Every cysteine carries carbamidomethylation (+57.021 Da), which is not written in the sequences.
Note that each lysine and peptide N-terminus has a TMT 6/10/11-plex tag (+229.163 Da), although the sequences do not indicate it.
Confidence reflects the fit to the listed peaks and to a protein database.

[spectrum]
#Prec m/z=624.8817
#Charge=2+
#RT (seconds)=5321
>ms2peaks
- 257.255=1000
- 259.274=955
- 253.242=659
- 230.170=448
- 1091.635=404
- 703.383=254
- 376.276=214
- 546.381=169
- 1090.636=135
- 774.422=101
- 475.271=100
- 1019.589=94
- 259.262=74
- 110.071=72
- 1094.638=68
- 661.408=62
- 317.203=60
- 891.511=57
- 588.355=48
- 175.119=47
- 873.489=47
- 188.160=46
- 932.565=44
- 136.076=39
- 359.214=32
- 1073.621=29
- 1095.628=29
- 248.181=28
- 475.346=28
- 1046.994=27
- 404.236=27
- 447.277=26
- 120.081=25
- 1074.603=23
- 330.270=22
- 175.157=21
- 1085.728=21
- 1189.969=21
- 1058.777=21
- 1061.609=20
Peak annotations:
intact tag	230.170
b5	703.383
y1	376.276
y3	546.381
b6	774.422
b3	475.271
y4	661.408
b1	317.203
b4	588.355
b7	873.489
y7	932.565
y2	475.346
b2	404.236
a3	447.277
Top hit: SSALDAVK (confident, 99%)
Modifications: only the fixed ones; Molecular formula: C49[13C]8H99N11[15N]2O17; Explained intensity: 29%; Bond coverage: 7 of 7; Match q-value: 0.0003; Species: Mytilus galloprovincialis; Precursor neutral mass: 1247.749 Da; Order taken from the database: none

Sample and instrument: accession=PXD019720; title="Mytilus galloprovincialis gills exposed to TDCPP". Derived from Mytilus galloprovincialis. The sample: run type: fraction series; material: gills; mixed conditions: control, solvent control (acetone) and TDCPP 10 µg/L at 7 and 28 days; extract: high pH reversed-phase peptide fraction; fraction: fraction 4. Proteins were digested with trypsin. Analysis was carried out on LTQ Orbitrap Elite.